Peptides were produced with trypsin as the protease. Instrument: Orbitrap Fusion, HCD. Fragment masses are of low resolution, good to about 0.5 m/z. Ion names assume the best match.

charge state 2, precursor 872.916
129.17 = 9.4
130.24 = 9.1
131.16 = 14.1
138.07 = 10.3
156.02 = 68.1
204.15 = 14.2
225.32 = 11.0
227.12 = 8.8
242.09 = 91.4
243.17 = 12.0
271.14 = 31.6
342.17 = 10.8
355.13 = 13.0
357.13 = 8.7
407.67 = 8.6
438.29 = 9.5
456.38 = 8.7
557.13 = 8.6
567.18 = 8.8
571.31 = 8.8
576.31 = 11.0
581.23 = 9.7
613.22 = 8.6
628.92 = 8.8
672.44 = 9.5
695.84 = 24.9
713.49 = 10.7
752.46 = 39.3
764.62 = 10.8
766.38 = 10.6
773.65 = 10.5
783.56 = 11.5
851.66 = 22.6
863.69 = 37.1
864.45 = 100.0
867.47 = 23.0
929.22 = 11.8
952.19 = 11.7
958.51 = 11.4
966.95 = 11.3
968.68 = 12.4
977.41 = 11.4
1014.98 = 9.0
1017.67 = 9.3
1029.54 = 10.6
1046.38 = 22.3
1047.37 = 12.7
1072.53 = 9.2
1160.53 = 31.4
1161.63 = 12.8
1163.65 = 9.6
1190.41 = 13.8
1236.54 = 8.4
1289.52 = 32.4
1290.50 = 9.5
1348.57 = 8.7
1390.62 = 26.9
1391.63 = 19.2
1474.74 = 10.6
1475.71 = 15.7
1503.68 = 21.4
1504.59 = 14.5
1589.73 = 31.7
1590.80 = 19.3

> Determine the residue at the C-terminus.
Histidine, H.

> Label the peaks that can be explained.
138.07: y_1-H2O; 156.02: y_1; 242.09: b_2; 271.14: y_2; 342.17: y_3; 355.13: b_3; 438.29: b_4-H2O; 456.38: b_4; 557.13: y_5; 695.84: y_12²⁺; 752.46: y_13²⁺; 863.69: prec-H2O²⁺; 867.47: b_8-H2O; 1046.38: y_9; 1047.37: y_9 M+1; 1160.53: y_10; 1161.63: y_10 M+1; 1289.52: y_11; 1290.50: y_11 M+1; 1390.62: y_12; 1391.63: y_12 M+1; 1474.74: b_13; 1503.68: y_13; 1504.59: y_13 M+1; 1589.73: b_14; 1590.80: b_14 M+1

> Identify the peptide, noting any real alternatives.
LQITENGEFRNTADH
Conf.: 0.99

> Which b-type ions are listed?
b2, b3, b4, b13 and b14.

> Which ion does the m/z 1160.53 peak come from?
The ion y_10 gives the peak at m/z 1160.53; it corresponds to the last 10 residues (NGEFRNTADH), charge 1+.

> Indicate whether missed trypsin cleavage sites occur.
1; cleavage was missed after R10.